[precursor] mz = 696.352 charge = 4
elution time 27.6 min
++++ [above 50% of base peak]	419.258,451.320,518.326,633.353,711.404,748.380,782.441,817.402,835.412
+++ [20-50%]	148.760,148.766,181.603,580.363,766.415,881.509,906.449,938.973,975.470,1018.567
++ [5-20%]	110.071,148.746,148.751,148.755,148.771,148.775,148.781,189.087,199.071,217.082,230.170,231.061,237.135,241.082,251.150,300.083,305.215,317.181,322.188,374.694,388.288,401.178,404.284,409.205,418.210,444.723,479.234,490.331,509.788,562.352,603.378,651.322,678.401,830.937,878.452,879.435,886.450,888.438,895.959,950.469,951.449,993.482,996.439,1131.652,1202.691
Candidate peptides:
* (+304.21)-NVDDSASEESNQALHVAMEK(+304.21): 99%
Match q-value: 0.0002
Taxon: Mus musculus
Neutral mass: 2781.379 Da
Residues whose order the peaks leave open: S10-Q12
Annotation: 110.07 imm(H); 189.09 internal-SE-CO; 199.07 internal-SE-H2O; 217.08 internal-SE; 231.06 internal-DD; 237.14 internal-HV; 251.15 internal-LH; 305.22 whole tag; 322.19 internal-ALH; 401.18 internal-SNQA; 419.26 b1; 451.32 y1; 490.33 a2; 509.79 y6++; 518.33 b2; 562.35 y2-H2O; 580.36 y2; 633.35 b3; 711.40 y3; 748.38 b4; 766.42 y11++; 782.44 y4; 817.40 b5-H2O; 830.94 y12++; 835.41 b5; 878.45 a6; 881.51 y5; 886.45 y13-H2O++; 888.44 b6-H2O; 906.45 b6; 938.97 y14++; 951.45 b15++; 975.47 b7-H2O; 993.48 b7; 1018.57 y6; 1131.65 y7; 1202.69 y8

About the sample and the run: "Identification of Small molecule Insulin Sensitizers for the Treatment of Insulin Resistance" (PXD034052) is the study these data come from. Taxon: Mus musculus. The sample: multiplex: pooled TMTpro-16plex channels of mixed experimental conditions. Proteolysis: trypsin. The instrument in this experiment was Orbitrap Eclipse; ions were fragmented by HCD.